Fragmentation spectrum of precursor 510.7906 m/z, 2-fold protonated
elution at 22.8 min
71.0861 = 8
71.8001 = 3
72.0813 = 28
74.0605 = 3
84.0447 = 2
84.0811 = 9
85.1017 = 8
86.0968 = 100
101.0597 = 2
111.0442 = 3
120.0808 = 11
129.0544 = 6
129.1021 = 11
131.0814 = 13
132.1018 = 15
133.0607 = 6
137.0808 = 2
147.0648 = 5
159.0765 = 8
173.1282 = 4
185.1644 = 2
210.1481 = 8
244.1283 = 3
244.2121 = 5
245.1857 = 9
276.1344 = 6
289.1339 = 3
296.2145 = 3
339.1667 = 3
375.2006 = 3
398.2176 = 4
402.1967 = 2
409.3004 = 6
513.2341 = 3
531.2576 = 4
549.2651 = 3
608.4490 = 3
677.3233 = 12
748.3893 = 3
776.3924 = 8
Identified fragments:
y1	132.1018
y2	245.1857
b2	159.0765
b4	402.1967
b5	549.2651
b6	677.3233
b6++	339.1667
b7	776.3924
b5-H2O	531.2576
a2	131.0814
internal-DK	244.1283
internal-FQ	276.1344
internal-FQV	375.2006
immonium V	72.0813
immonium Q-NH3	84.0447
immonium K-NH3	84.0811
immonium L/I	86.0968
immonium F	120.0808
Match: SADKFQVLL, 95%
Mods: none
Intensity explained: 71%
Bond coverage: 6 of 8
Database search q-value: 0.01
Species: Homo sapiens
Order not shown by the fragments: S1-A2, D3-K4

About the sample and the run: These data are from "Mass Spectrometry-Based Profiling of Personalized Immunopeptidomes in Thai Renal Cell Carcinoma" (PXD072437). Sample organism: Homo sapiens. Conditions of this sample: material: kidney tumour tissue; clinical group: renal cell carcinoma; extract: HLA class I immunopeptides (W6/32 immunoprecipitation); fraction: 5. Prep note: protease digestion skipped. The spectra were recorded on Q Exactive HF.